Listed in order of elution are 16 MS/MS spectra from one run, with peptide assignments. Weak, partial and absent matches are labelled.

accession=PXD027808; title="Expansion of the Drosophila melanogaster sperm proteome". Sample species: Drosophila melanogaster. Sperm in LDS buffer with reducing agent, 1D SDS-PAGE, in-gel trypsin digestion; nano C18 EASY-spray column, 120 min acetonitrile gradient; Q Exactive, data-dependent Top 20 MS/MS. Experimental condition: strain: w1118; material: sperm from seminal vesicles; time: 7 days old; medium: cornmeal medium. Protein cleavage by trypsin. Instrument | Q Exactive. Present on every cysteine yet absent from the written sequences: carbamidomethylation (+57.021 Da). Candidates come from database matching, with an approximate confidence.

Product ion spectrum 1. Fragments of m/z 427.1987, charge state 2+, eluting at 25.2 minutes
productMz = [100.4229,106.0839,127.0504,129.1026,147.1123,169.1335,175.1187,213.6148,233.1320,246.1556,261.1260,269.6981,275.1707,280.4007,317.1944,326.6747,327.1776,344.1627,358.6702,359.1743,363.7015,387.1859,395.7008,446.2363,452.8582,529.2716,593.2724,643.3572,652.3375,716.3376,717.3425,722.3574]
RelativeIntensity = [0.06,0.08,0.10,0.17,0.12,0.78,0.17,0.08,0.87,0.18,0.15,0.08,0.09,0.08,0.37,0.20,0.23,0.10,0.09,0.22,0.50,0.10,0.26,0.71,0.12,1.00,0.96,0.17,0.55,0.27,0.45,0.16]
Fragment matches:
175.1187,y1 +R
246.1556,y2 +A
317.1944,y3 +A
446.2363,y4 +E
593.2724,y5 +M(ox)
261.1260,b2 +M(ox)I
529.2716,y5-CH4SO
344.1627,b3-CH4SO
233.1320,a2
Candidates, best first:
#1 M(ox)IM(ox)EAAR (99%)
Error: -0.6 ppm; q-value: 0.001; Residues the ladder does not order: M1-I2

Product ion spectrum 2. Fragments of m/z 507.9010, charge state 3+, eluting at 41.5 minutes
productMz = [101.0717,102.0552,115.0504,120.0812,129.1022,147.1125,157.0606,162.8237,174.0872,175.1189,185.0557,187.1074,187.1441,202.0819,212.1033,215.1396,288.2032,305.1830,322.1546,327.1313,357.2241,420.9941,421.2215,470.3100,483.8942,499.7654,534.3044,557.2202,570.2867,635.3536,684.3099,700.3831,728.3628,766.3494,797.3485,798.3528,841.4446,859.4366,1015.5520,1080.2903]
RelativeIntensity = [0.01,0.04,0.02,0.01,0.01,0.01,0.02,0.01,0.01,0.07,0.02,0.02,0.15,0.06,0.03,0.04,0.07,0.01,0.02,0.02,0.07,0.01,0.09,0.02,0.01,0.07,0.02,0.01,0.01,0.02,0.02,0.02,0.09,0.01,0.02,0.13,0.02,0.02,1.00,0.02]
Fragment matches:
175.1189,y1 +R
322.1546,y2 +M(ox)
421.2215,y3 +V
534.3044,y4 +I
635.3536,y5 +T
202.0819,b2 +SN
357.2241,y3-CH4SO
470.3100,y4-CH4SO
185.0557,b2-NH3
174.0872,a2
102.0552,immonium E
Candidates, best first:
#1 SNPNDTEETIVM(ox)R (90%)
Error: +2.3 ppm; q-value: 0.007; Residues the ladder does not order: S1-N2, P3-E8

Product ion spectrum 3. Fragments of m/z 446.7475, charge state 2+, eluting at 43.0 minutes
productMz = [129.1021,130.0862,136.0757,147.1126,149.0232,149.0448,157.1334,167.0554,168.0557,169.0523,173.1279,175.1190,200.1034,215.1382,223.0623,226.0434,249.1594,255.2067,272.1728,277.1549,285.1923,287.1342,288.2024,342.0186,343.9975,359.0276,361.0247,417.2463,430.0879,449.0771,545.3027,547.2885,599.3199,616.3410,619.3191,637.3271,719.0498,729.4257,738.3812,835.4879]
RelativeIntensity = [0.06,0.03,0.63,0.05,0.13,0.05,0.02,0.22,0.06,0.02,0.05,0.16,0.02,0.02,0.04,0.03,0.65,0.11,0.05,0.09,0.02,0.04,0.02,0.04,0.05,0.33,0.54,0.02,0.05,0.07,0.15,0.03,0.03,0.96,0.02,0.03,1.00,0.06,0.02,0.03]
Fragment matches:
175.1190,y1 +R
417.2463,y3 +IE
545.3027,y5 +GA
616.3410,y6 +A
729.4257,y7 +I
277.1549,b2 +YI
287.1342,y2-NH3
599.3199,y6-NH3
249.1594,a2
200.1034,int AGA
136.0757,immonium Y
Candidates, best first:
#1 YIAGAIER (98%)
Error: -1.1 ppm; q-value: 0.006; Residues the ladder does not order: G4-A5, I6-E7

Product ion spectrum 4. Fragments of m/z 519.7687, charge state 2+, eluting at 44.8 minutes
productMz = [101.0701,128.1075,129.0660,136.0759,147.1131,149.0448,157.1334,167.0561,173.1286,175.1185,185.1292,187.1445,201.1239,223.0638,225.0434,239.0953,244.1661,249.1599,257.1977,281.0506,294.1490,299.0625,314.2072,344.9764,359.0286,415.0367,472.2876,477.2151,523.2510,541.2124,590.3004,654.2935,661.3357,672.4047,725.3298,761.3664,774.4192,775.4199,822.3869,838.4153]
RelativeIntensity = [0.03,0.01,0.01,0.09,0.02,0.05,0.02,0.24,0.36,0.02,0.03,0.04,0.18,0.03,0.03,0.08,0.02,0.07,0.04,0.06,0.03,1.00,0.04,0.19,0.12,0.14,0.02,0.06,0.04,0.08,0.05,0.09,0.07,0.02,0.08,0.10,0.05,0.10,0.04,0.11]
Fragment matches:
147.1131,y1 +K
294.1490,y2 +M(ox)
541.2124,y4 +SC
654.2935,y5 +I
725.3298,y6 +A
838.4153,y7 +L
201.1239,b2 +TV
314.2072,b3 +L
477.2151,y4-CH4SO
590.3004,y5-CH4SO
661.3357,y6-CH4SO
774.4192,y7-CH4SO
173.1286,a2
Candidates, best first:
#1 TVLAISCM(ox)K (99%)
Error: -2.0 ppm; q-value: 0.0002; Residues the ladder does not order: T1-V2, S6-C7

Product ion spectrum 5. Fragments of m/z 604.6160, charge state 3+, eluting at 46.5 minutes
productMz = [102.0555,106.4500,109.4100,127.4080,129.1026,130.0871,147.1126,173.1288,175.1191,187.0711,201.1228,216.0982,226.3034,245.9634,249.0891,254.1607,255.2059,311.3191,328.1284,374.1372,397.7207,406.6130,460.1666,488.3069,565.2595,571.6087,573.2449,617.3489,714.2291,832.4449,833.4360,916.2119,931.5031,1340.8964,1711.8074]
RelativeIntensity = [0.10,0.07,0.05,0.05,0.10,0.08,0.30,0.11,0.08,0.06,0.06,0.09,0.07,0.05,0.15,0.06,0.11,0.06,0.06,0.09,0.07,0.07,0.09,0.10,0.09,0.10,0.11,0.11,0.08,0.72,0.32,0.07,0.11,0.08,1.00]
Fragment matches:
147.1126,y1 +K
488.3069,y4 +DII
617.3489,y5 +E
832.4449,y7 +SQ
931.5031,y8 +V
249.0891,b2 +M(ox)T
129.1026,y1-H2O
130.0871,y1-NH3
216.0982,int TGG
460.1666,int SQED
102.0555,immonium E
Candidates, best first:
#1 M(ox)TGGSSGGETVSQEDIIK (90%)
Error: +0.4 ppm; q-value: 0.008; Residues the ladder does not order: M1-T2, G3-T10, S12-Q13, D15-I17

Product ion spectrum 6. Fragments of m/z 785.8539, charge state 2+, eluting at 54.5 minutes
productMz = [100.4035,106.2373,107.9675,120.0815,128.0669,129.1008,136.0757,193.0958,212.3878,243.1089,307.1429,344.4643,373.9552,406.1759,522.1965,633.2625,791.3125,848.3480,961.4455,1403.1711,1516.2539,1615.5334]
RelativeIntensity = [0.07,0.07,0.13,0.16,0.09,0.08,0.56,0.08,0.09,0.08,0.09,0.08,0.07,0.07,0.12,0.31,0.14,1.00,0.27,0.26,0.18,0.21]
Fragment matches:
307.1429,y2 +CK
633.2625,y5 +PND
848.3480,y8 +GGT
961.4455,y9 +L
129.1008,y1-H2O
522.1965,b5-NH3
243.1089,int GNA
120.0815,immonium F
136.0757,immonium Y
Candidates, best first:
#1 GFYGNALGGTPNDCK (90%)
Error: +3.2 ppm; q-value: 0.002; Residues the ladder does not order: G1-A6, G8-T10, P11-D13, C14-K15

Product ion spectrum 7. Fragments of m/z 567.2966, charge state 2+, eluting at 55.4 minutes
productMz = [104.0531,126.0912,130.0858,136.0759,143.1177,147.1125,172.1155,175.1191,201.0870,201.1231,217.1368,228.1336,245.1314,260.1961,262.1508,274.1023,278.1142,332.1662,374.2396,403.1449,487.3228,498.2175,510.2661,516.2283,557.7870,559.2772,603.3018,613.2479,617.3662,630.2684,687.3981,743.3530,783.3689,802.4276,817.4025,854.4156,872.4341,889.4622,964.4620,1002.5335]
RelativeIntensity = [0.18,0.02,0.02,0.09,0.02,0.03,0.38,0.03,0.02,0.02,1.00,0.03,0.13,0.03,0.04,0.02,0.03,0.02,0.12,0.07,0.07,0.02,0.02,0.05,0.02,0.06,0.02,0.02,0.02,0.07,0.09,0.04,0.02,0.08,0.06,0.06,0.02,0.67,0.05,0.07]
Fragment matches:
147.1125,y1 +K
260.1961,y2 +I
374.2396,y3 +N
487.3228,y4 +L
687.3981,y6 +AE
802.4276,y7 +D
889.4622,y8 +S
245.1314,b2 +MI
332.1662,b3 +S
130.0858,y1-NH3
872.4341,y8-NH3
217.1368,a2
201.0870,int AE
201.1231,int IS
228.1336,int LN
274.1023,int SDA
403.1449,int SDAE
104.0531,immonium M
Candidates, best first:
#1 MISDAELNIK (99%)
Error: -1.0 ppm; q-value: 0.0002; Residues the ladder does not order: M1-I2, A5-E6

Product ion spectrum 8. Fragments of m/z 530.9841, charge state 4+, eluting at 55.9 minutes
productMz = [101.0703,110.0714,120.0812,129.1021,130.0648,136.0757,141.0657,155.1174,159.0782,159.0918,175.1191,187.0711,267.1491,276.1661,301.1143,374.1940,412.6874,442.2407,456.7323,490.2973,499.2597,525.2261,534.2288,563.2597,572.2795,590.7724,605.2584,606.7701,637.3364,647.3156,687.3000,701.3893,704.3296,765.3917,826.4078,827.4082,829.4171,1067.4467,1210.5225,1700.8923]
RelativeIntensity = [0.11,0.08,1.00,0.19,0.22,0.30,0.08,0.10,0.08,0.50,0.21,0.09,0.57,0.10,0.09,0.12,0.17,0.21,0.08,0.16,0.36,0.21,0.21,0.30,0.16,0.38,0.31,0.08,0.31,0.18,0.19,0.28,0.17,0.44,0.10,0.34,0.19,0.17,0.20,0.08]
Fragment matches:
175.1191,y1 +R
563.2597,y5
605.2584,b11++
442.2407,y4-CH4SO
499.2597,y5-CH4SO
110.0714,immonium H
136.0757,immonium Y
159.0918,immonium W
Candidates, best first:
#1 KPDPSGHM(ox)VEDYWGPSM(ox)R (60%)

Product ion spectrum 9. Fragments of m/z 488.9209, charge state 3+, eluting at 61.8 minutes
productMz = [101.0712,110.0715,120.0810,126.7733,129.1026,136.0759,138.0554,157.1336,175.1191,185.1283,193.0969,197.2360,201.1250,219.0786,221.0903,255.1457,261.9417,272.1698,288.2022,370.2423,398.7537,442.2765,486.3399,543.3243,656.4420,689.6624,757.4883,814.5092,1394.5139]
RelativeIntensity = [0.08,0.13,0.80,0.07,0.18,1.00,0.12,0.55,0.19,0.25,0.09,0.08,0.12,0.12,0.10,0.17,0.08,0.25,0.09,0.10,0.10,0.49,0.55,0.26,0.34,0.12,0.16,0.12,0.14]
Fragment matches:
175.1191,y1 +R
272.1698,y2 +P
442.2765,y4 +GL
543.3243,y5 +T
185.1283,b2 +AI
255.1457,y2-NH3
157.1336,a2
219.0786,int AM(ox)
101.0712,immonium Q
136.0759,immonium Y
Candidates, best first:
#1 AIAM(ox)YVEQTGLPR (90%)
Error: -2.3 ppm; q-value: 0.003; Residues the ladder does not order: A1-I2, A3-Q8, G10-L11
Likely co-fragmented peptide: YGTGLVVLR (2+), giving b2 221.0903, y2 288.2022, y4 486.3399, y6 656.4420, y7 757.4883, y8 814.5092

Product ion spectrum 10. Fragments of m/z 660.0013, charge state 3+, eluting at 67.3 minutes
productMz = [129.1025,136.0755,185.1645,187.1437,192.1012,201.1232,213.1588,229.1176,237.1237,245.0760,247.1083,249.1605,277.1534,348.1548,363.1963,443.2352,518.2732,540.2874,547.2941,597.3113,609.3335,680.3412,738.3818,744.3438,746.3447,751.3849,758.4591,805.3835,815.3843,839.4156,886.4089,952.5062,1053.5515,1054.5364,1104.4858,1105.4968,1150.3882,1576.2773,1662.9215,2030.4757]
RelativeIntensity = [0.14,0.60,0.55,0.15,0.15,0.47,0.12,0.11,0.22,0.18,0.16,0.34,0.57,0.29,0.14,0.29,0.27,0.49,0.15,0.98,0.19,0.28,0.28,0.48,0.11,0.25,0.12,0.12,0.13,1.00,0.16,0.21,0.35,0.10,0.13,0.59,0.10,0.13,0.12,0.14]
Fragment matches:
443.2352,y5
540.2874,y6 +P
597.3113,y7 +G
744.3438,y8 +M(ox)
815.3843,y9 +A
886.4089,y10 +A
277.1534,b2 +IY
680.3412,y8-CH4SO
751.3849,y9-CH4SO
249.1605,a2
136.0755,immonium Y
Candidates, best first:
#1 IYVQNTLLM(ox)AAM(ox)GPPGGGR (90%)
Error: +0.4 ppm; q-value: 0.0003; Residues the ladder does not order: I1-Y2, V3-M9, P15-R19

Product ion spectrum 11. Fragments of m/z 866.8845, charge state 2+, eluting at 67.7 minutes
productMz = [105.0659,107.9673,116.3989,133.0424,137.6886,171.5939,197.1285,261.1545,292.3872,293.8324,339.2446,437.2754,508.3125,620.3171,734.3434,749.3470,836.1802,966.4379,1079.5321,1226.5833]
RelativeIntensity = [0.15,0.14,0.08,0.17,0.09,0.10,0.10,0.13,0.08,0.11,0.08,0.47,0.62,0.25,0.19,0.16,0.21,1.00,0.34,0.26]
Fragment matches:
620.3171,y6
734.3434,y7 +N
966.4379,y9 +TM
1079.5321,y10 +I
1226.5833,y11 +F
133.0424,immonium C(cam)
Candidates, best first:
#1 SCCVFITMNPGYAGR (90%)
Error: +0.8 ppm; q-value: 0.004; Residues the ladder does not order: S1-V4, T7-M8, P10-R15

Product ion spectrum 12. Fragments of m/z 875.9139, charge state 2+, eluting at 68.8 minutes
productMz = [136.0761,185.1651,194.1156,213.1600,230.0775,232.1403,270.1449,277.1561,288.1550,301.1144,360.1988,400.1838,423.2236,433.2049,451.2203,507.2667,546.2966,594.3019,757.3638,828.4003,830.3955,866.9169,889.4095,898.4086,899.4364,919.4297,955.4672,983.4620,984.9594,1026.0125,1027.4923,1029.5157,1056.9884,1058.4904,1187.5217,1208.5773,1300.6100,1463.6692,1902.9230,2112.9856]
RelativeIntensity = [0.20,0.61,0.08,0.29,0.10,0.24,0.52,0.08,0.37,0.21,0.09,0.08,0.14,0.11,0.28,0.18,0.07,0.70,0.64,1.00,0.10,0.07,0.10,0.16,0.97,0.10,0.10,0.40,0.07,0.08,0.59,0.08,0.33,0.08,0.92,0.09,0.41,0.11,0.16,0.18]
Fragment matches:
232.1403,y2 +GR
360.1988,y3 +Q
507.2667,y4 +F
594.3019,y5 +S
757.3638,y6 +Y
828.4003,y7 +A
899.4364,y8 +A
1027.4923,y9 +Q
1187.5217,y10 +C
1300.6100,y11 +L
1463.6692,y12 +Y
288.1550,b3 +SSL
451.2203,b4 +Y
270.1449,b3-H2O
433.2049,b4-H2O
546.2966,b5-H2O
423.2236,a4
866.9169,parent-H2O++
277.1561,int LY
136.0761,immonium Y
Candidates, best first:
#1 SSLYLCQAAYSFQGR (99%)
Error: -0.7 ppm; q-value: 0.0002; Residues the ladder does not order: S1-L3, G14-R15

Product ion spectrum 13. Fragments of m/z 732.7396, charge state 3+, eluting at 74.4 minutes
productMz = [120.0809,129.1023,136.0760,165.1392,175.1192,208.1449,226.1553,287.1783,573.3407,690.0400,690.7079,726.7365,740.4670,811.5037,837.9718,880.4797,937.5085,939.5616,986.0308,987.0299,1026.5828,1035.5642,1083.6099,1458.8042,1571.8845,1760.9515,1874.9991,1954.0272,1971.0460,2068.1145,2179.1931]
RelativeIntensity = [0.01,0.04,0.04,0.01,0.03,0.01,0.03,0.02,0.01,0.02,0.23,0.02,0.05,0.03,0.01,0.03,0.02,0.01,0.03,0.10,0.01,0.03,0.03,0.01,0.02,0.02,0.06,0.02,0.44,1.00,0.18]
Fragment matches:
175.1192,y1 +R
573.3407,y4 +ELR
287.1783,y4++
1458.8042,y12
1571.8845,y13 +I
880.4797,y15++ +ST
937.5085,y16++ +N
1971.0460,y17 +P
986.0308,y17++
2068.1145,y18 +P
690.0400,y18+++
226.1553,b2 +KP
1954.0272,y17-NH3
208.1449,b2-H2O
1035.5642,b10-NH3
726.7365,parent-H2O+++
Candidates, best first:
#1 KPPNSTISQVLTIEDELRR (90%)
Error: +2.7 ppm; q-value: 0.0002; Residues the ladder does not order: S5-T6, S8-D15, E16-R18

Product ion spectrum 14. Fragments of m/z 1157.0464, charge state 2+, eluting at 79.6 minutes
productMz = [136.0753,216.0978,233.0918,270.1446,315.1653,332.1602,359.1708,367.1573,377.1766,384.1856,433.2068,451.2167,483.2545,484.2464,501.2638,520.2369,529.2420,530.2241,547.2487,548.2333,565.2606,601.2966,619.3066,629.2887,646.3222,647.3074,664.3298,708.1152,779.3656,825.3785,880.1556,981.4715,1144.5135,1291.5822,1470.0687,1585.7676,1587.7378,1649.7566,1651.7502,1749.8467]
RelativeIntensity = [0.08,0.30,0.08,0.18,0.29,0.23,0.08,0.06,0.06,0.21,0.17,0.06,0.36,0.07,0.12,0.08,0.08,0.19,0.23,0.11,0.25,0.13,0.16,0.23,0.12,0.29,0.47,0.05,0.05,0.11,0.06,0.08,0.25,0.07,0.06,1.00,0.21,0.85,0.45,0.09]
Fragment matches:
779.3656,y6
981.4715,y8 +TT
1144.5135,y9 +Y
1291.5822,y10 +F
1649.7566,y13 +PFN
825.3785,y13++
451.2167,b4
565.2606,b5 +N
664.3298,b6 +V
1585.7676,y13-CH4SO
233.0918,b2-H2O
332.1602,b3-H2O
433.2068,b4-H2O
547.2487,b5-H2O
548.2333,b5-NH3
646.3222,b6-H2O
647.3074,b6-NH3
216.0978,int TN
315.1653,int VTN
359.1708,int PFN
136.0753,immonium Y
Candidates, best first:
#1 YSVTNVPFNFYTTSEM(ox)LQR (90%)
Error: -0.0 ppm; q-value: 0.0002; Residues the ladder does not order: Y1-T4, P7-N9, S14-R19

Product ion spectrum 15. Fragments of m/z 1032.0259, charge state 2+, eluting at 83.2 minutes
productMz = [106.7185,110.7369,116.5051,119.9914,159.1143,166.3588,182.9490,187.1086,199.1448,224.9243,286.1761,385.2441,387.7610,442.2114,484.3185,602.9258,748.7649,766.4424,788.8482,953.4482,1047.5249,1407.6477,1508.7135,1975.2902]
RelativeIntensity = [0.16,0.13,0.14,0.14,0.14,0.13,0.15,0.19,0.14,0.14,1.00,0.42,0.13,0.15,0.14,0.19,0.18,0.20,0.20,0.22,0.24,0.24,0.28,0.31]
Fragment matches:
1407.6477,y11
1508.7135,y12 +T
187.1086,b2 +SV
286.1761,b3 +V
385.2441,b4 +V
484.3185,b5 +V
159.1143,a2
199.1448,int VV
Candidates, best first:
#1 SVVVVATEQNFNWVDDLK (90%)
Error: +0.1 ppm; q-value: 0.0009; Residues the ladder does not order: S1-V2, E8-K18

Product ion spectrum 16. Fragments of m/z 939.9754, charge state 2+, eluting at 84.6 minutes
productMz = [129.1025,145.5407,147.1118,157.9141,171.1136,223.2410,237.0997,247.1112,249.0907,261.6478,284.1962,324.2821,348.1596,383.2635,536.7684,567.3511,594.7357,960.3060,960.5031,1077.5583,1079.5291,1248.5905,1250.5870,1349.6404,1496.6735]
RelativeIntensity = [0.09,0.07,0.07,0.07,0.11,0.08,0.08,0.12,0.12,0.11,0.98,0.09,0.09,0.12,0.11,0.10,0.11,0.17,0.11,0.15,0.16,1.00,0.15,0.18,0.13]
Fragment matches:
147.1118,y1 +K
1248.5905,y11
1349.6404,y12 +T
1496.6735,y13 +M(ox)
171.1136,b2 +GI
284.1962,b3 +I
383.2635,b4 +V
129.1025,y1-H2O
567.3511,b6-CH4SO
247.1112,int VM(ox)
249.0907,int M(ox)T
348.1596,int VM(ox)T
Candidates, best first:
#1 GIIVM(ox)TPDLENVMTAMK (90%)
Error: +3.3 ppm; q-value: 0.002; Residues the ladder does not order: G1-I2, P7-M16